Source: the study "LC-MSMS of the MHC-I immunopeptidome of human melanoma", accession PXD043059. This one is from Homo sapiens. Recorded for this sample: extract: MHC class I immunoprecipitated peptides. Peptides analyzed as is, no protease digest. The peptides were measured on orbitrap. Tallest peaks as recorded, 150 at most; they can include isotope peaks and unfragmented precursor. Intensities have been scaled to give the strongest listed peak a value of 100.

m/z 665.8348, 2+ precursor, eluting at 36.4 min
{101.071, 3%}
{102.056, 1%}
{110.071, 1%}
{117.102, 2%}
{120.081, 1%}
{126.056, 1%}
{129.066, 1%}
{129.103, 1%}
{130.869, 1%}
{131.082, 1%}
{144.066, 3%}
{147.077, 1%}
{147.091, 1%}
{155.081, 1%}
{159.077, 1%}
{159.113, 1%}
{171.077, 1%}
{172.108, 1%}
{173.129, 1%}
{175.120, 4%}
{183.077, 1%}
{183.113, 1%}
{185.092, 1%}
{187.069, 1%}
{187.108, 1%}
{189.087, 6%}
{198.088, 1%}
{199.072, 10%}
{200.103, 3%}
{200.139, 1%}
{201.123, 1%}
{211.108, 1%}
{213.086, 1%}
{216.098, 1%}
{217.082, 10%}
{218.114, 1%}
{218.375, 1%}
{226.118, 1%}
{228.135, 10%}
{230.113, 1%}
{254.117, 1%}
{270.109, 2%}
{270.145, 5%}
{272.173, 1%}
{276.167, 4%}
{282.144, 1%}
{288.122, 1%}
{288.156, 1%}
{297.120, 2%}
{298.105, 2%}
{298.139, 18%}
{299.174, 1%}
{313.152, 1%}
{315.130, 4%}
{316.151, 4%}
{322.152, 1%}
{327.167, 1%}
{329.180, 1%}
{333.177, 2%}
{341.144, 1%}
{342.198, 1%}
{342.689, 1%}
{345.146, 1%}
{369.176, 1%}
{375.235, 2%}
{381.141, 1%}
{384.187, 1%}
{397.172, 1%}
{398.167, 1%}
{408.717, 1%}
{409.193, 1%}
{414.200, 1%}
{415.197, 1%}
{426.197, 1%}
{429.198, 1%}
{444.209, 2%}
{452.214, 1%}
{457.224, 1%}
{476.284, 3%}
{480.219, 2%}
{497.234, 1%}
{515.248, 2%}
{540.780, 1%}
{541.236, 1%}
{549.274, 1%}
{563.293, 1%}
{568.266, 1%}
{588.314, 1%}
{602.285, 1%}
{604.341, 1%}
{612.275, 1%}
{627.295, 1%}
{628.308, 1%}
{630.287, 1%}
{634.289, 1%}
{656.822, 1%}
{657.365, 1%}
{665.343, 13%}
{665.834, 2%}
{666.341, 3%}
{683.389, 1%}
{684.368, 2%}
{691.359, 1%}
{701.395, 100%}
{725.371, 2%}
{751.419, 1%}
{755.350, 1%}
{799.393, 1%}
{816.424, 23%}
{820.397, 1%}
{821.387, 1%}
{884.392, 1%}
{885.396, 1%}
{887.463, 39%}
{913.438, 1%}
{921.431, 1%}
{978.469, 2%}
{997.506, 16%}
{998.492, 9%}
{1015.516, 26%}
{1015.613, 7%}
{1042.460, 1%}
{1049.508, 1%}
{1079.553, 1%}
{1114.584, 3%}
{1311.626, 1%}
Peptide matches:
1. DTVQADPQTVTR (near certain, 99%)
Molecular formula: C54H91N17O22
Monoisotopic mass: 1329.6525 Da
Precursor error: +1.9 ppm
Matched intensity: 80%
Bond coverage: 10 of 11
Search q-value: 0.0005
Species: Homo sapiens
Peak labels: y6 = 701.395, y8 = 887.463, y9 = 1015.516, y7 = 816.424, b3-H2O = 298.139, y9-H2O = 997.506, VQ internal = 228.135, b2 = 217.082, b2-H2O = 199.072, y9-NH3 = 998.492, a2 = 189.087, y2 = 276.167, y1 = 175.120, QAD internal = 315.130, b3 = 316.151, y4 = 476.284, Imm-Q = 101.071, QA internal = 200.103, y10 = 1114.584, y3 = 375.235, b4 = 444.209, b5 = 515.248, parent 2+ = 665.834, y6-NH3 = 684.368, TV internal = 201.123, PQ internal = 226.118, VQAD internal = 414.200, y6-H2O = 683.389, QA-CO internal = 172.108, b4-H2O = 426.197, TV-CO internal = 173.129, y5 = 604.341, VQA internal = 299.174, b5-H2O = 497.234, y6-NH3 2+ = 342.689, DP-CO internal = 185.092, a3 = 288.156, PQT internal = 327.167, y7 2+ = 408.717, TV-H2O internal = 183.113, y7-NH3 = 799.393, y6-H2O 2+ = 342.198, TVQ internal = 329.180, DPQ internal = 341.144, DP internal = 213.086, QT internal = 230.113, VQ-CO internal = 200.139, parent-H2O 2+ = 656.822